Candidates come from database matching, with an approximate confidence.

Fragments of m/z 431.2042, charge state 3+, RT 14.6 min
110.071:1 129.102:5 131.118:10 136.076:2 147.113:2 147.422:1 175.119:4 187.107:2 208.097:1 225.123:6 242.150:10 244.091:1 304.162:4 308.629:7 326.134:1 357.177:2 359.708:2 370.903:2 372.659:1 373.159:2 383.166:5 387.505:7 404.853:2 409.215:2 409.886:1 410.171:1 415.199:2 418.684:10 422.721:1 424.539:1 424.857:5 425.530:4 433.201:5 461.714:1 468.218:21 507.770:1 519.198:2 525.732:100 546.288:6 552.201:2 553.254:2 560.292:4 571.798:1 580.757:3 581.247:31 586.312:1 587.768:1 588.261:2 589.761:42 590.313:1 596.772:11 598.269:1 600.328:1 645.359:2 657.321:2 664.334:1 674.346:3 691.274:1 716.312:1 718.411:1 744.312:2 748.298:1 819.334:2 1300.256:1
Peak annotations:
175.12  y1 +R
552.20  y4 +GC[Carbamidomethyl]C[Carbamidomethyl]
383.17  y6(2+) +GR
418.68  y7(2+) +A
468.22  y8(2+) +V
525.73  y9(2+) +D
589.76  y10(2+) +Q
242.15  b2 +LQ
357.18  b3 +D
691.27  y5-NH3
748.30  y6-NH3
819.33  y7-NH3
410.17  y7-NH3(2+)
580.76  y10-H2O(2+)
581.25  y10-NH3(2+)
225.12  b2-NH3
425.53  p-NH3(3+)
244.09  internal-QD
Ranking:
1) LQDVAGRGC[Carbamidomethyl]C[Carbamidomethyl]R: 0.99
Explained intensity: 67% | Order not shown by the fragments: G6-R7, G8-C10

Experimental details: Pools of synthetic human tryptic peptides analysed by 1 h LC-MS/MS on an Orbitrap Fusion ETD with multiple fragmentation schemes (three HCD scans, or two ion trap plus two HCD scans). Experimental condition: run type: standard. Method used for fragmentation: HCD. The sample consists of synthetic peptides.